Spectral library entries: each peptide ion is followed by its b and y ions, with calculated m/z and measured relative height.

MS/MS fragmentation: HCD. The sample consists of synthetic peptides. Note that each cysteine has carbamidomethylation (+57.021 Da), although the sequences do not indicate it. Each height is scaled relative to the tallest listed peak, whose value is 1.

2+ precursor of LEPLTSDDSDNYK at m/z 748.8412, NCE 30
147.113 0.05 y1
243.134 0.18 b2
310.176 0.05 y2
340.187 0.04 b3
424.219 0.10 y3
453.271 0.01 b4
522.709 0.02 y9++
539.246 0.03 y4
579.251 0.01 y10++
626.278 0.13 y5
627.778 0.94 y11++
692.299 0.02 y12++
741.305 0.13 y6
856.332 0.12 y7
943.364 0.34 y8
1044.412 1.00 y9
1157.496 0.22 y10
1254.548 0.35 y11

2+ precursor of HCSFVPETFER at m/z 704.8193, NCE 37
175.119 0.43 y1
298.097 0.77 b2
304.162 0.03 y2
385.129 0.09 b3
451.230 0.04 y3
532.197 0.10 b4
552.278 0.28 y4
631.266 0.13 b5
681.320 0.03 y5
778.373 0.92 y6
877.441 0.24 y7
1024.510 0.26 y8
1111.542 1.00 y9
1271.573 0.84 y10

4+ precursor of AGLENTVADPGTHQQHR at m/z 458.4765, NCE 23
129.066 0.01 b2
175.119 0.02 y1
242.150 0.02 b3
312.178 0.01 y2
320.830 0.12 y8+++
353.181 0.01 y5++
359.172 0.02 y9+++
371.193 0.02 b4
382.851 0.01 y10+++
403.704 0.01 y6++
415.874 0.01 y11+++
432.215 0.03 y7++
480.742 1.00 y8++
485.235 0.02 b5
538.255 0.12 y9++
568.280 0.14 y15+++
573.774 0.75 y10++
586.283 0.19 b6
587.287 0.05 y16+++
623.308 0.07 y11++
673.832 0.01 y12++
685.352 0.02 b7
705.354 0.01 y5
730.853 0.01 y13++
863.423 0.01 y7
871.416 0.01 b9
960.476 0.01 y8

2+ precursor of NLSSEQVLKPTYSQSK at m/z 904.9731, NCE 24
228.134 0.13 b2
234.145 0.12 y2
449.235 0.17 y4
747.894 0.13 y13++
758.368 0.31 b7
791.410 0.51 y14++
810.399 1.00 y7
871.452 0.47 b8
938.494 0.47 y8
999.547 0.13 b9
1051.578 0.51 y9
1150.647 0.15 y10
1278.705 0.10 y11
1494.780 0.13 y13
1581.812 0.11 y14

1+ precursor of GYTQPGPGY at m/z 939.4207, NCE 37
182.081 0.03 y1
221.092 0.11 b2
239.103 0.07 y2
322.140 0.06 b3
336.155 1.00 y3
393.177 0.46 y4
450.198 0.01 b4
490.230 0.40 y5
547.251 0.01 b5
604.273 0.01 b6
701.325 0.01 b7
758.347 0.01 b8

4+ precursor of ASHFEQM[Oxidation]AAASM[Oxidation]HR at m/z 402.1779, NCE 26
156.593 0.04 y2++
159.076 0.08 b2
175.119 0.21 y1
230.110 0.04 y3++
230.111 0.04 y6+++
253.790 0.02 y7+++
273.626 0.20 y4++
286.627 0.08 b5++
296.135 0.27 b3
302.802 0.05 y8+++
309.145 0.66 y5++
312.178 0.24 y2
344.663 0.87 y6++
350.656 0.20 b6++
380.182 1.00 y7++
424.174 0.21 b7++
437.525 0.02 y11+++
443.204 0.12 b4
453.700 0.31 y8++
459.213 0.11 y3
459.692 0.04 b8++
512.222 0.05 y13+++
546.245 0.48 y4
572.246 0.31 b5
617.282 0.55 y5
688.320 0.21 y6
700.305 0.31 b6
759.357 0.05 y7
847.340 0.05 b7
918.377 0.02 b8

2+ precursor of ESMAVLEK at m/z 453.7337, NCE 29
147.113 0.31 y1
217.082 0.08 b2
276.155 0.34 y2
345.696 0.09 y6++
348.122 0.01 b3
389.239 0.90 y3
419.159 0.01 b4
488.308 0.67 y4
559.345 1.00 y5
690.385 0.39 y6
777.417 0.14 y7

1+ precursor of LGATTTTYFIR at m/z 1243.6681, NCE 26
175.119 1.00 y1
288.203 0.11 y2
598.335 0.21 y4
699.382 0.14 y5
956.472 0.33 b9
1069.556 0.30 b10

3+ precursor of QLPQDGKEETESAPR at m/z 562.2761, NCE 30
175.119 0.01 y1
242.150 0.09 b2
272.172 0.04 y2
330.669 0.01 y6++
339.203 0.01 b3
343.209 0.02 y3
430.241 0.12 y4
523.759 0.01 y9++
552.270 0.07 y10++
559.283 0.06 y5
609.784 0.11 y11++
660.331 0.09 y6
673.813 0.09 y12++
722.339 1.00 y13++
778.881 0.01 y14++
789.374 0.05 y7
918.416 0.08 y8
1046.511 0.01 y9
1103.533 0.03 y10
1218.560 0.05 y11

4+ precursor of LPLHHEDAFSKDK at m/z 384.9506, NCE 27
147.113 0.21 y1
211.144 0.14 b2
239.137 0.04 y4++
243.134 0.08 b6+++
262.140 0.14 y2
312.671 0.07 y5++
359.505 0.09 y9+++
390.235 0.04 y3
405.191 0.06 y10+++
421.711 0.03 b7++
442.886 0.15 y11+++
457.230 0.03 b8++
470.225 0.05 y8++
475.237 1.00 y12+++
477.267 0.26 y4
538.754 0.31 y9++
607.283 0.39 y10++
624.335 0.18 y5
663.826 0.15 y11++
695.372 0.10 y6
810.399 0.13 y7
939.442 0.07 y8
1076.501 0.07 y9

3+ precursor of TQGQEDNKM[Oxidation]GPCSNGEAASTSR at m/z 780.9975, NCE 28
230.114 0.49 b2
287.135 0.11 b3
415.194 0.06 b4
450.231 0.08 y4
521.268 0.10 y5
592.305 0.21 y6
618.767 0.09 y12++
647.278 0.09 y13++
721.348 0.06 y7
778.369 0.20 y8
784.843 0.11 y15++
841.865 0.12 y16++
875.344 0.08 b16++
892.412 0.10 y9
899.378 0.21 y17++
963.899 0.18 y18++
979.444 0.13 y10
1027.929 0.09 y19++
1048.436 0.18 b9
1056.439 1.00 y20++

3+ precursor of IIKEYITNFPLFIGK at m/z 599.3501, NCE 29
147.113 0.21 y1
204.134 0.10 y2
227.175 0.44 b2
317.218 0.13 y3
337.715 0.24 y6++
411.250 0.07 y7++
464.287 0.13 y4
484.313 0.05 b4
561.813 0.05 b9++
577.371 0.09 y5
647.376 0.18 b5
674.424 1.00 y6
785.437 0.21 y13++
821.492 0.21 y7
825.469 0.09 b14++
841.979 0.15 y14++
935.535 0.09 y8
975.551 0.14 b8
1036.583 0.10 y9